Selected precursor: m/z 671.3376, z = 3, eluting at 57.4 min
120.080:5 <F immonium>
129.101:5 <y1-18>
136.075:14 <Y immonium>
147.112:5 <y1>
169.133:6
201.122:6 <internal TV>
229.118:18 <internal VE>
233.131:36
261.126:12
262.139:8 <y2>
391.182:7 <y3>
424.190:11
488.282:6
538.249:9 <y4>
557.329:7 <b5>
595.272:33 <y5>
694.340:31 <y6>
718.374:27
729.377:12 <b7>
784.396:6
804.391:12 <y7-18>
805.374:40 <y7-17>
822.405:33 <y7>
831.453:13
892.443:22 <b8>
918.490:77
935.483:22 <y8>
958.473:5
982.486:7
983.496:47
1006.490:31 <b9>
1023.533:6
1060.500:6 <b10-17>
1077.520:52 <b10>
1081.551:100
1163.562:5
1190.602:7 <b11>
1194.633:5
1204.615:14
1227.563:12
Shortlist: {"KTVEVDGYNAIQVGFEDK": 0.99}
Monoisotopic mass: 2010.9898 Da; Precursor mass error: +0.6 ppm; Share of listed intensity explained: 49%; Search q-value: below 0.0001; From protein: Large ribosomal subunit protein uL3 (rplC, P60448); Order not shown by the fragments: K1-V5, D6-G7

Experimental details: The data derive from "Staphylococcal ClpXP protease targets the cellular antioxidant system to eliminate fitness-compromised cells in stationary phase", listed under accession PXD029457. The sample is from Staphylococcus aureus. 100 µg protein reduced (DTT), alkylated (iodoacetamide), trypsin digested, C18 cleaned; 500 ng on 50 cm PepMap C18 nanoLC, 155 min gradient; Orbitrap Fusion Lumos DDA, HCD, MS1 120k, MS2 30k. Proteins were proteolysed with trypsin. Source instrument: Orbitrap Fusion Lumos.